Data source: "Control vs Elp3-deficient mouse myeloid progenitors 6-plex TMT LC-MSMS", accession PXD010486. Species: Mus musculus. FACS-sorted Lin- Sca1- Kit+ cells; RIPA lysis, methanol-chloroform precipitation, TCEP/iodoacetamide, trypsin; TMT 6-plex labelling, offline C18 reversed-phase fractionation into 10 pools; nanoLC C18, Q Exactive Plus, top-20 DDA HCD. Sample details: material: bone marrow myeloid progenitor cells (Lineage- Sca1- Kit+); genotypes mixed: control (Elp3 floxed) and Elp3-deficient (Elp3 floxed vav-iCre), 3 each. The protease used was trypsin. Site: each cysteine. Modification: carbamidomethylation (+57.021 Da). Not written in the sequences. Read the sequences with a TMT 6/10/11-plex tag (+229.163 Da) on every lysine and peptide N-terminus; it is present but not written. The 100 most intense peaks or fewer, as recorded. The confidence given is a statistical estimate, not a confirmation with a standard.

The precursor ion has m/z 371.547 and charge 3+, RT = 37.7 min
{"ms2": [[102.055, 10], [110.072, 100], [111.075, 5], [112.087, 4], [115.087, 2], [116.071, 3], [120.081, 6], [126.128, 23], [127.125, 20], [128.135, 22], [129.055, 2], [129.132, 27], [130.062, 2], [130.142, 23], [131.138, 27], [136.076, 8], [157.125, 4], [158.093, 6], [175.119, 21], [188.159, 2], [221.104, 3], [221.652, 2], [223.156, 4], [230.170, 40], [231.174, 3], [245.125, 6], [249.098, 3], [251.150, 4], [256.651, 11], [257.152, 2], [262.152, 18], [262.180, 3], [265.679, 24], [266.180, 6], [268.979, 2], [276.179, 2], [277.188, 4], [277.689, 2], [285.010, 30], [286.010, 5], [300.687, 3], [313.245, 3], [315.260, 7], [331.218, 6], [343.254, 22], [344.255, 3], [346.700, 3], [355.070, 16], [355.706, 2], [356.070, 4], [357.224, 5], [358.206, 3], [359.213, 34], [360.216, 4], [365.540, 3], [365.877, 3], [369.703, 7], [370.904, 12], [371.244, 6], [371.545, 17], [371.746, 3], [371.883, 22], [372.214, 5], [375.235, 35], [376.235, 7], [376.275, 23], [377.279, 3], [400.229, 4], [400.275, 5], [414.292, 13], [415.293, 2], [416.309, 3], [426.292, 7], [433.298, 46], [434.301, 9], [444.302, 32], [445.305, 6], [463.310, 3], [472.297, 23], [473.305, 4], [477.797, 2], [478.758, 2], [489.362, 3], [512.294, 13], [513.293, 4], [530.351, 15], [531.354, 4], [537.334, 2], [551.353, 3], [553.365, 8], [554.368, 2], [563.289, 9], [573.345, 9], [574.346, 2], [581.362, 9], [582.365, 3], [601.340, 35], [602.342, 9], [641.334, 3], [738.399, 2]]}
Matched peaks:
y1 +R 175.119
y2 +S 262.152
y3 +L 375.235
y4 +H 512.294
y4++ 256.651
y5 +E 641.334
b1 +E 359.213
b2 +I 472.297
b3 +E 601.340
b4 +H 738.399
b4++ 369.703
y1-NH3 158.093
y2-NH3 245.125
y3-H2O 357.224
y3-NH3 358.206
a1 331.218
a2 444.302
a3 573.345
prec-H2O+++ 365.540
prec+++ 371.545
int HL-CO 223.156
int HL 251.150
Imm-E 102.055
Imm-H 110.072
Imm-R-NH3 112.087
whole tag 230.170
reporter ion 126.128
reporter ion 127.125
reporter ion 128.135
reporter ion 129.132
reporter ion 130.142
reporter ion 131.138
Imm-H 13C 111.075
whole tag 13C 231.174
y4++ 13C 257.152
b1 13C 360.216
prec-H2O+++ 13C 365.877
prec+++ 13C 371.883
prec+++ 13C2 372.214
y3 13C 376.235
a2 13C 445.305
b2 13C 473.305
y4 13C 513.293
a3 13C 574.346
b3 13C 602.342
What it could be:
1. EIEHLSR | 0.99
Chemical formula: C45[13C]4H82N13[15N]O15
Theoretical neutral mass: 1111.6189 Da
Explained intensity: 64%
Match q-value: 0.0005
Species: Mus musculus
Residues whose order the peaks leave open: none